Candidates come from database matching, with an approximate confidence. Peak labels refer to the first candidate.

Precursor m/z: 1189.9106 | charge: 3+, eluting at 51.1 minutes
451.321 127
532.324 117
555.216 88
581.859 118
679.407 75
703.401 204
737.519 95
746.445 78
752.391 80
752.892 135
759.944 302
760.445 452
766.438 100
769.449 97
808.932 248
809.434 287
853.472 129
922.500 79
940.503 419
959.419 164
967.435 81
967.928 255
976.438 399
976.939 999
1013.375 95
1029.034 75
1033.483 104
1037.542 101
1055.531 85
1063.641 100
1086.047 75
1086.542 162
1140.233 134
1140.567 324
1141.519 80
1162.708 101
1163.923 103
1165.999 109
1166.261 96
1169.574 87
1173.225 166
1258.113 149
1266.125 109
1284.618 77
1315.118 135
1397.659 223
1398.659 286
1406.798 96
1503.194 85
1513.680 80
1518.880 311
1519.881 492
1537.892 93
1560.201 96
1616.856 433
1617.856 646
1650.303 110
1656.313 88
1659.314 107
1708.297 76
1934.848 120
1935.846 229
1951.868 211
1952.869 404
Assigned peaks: 451.321 [y1] | 679.407 [y3] | 766.438 [y4] | 853.472 [y5] | 940.503 [y6] | 1055.531 [y7] | 1169.574 [y8] | 1397.659 [y10] | 1951.868 [y15] | 976.438 [y15^2+] | 737.519 [b1] | 752.391 [b7^2+] | 1616.856 [b8] | 808.932 [b8^2+] | 922.500 [y6-H2O] | 1934.848 [y15-NH3] | 967.435 [y15-H2O^2+] | 967.928 [y15-NH3^2+] | 1063.641 [b4-H3PO4] | 532.324 [b4-H3PO4^2+] | 1162.708 [b5-H3PO4] | 581.859 [b5-H3PO4^2+] | 703.401 [b7-H3PO4^2+] | 1518.880 [b8-H3PO4] | 759.944 [b8-H3PO4^2+] | 555.216 [int(PNNND)] | 752.892 [b7^2+ iso1] | 760.445 [b8-H3PO4^2+ iso1] | 809.434 [b8^2+ iso1] | 1398.659 [y10 iso1] | 1519.881 [b8-H3PO4 iso1] | 1617.856 [b8 iso1] | 1935.846 [y15-NH3 iso1] | 1952.869 [y15 iso1]
Sequence: (tmtpro)-K(tmtpro)NET(ph)VENIPNNNDNNNDSSSNNK(tmtpro)
Confidence: 99%
PTMs: a TMTpro tag on the N-terminus, a TMTpro tag on K1, phosphorylation on T4 and a TMTpro tag on K23
Molecular formula: C123[13C]21H235N38[15N]6O58P
Precursor mass error: +1.2 ppm
Intensity explained: 64%
Bonds covered: 11 of 22
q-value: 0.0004
Taxon: Plasmodium falciparum
Neutral mass: 3566.710 Da

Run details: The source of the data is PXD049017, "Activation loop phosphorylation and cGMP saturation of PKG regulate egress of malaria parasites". The sample was sourced from Plasmodium falciparum 3D7. The sample: strain: 3D7; material: schizonts; treatment: compound 2 for 2 h then washout for 15 min; extract: phosphopeptides (SMOAC TiO2 and Fe-NTA), high pH reversed-phase fraction; tmt mix: PKG-GFP control, pkg T695A and pkg T695E lines (rapamycin treated), 3 biological x 2 technical replicates; fraction: 4. Proteins were proteolysed with trypsin. Fragment spectra were generated by CID and measured on Orbitrap Eclipse.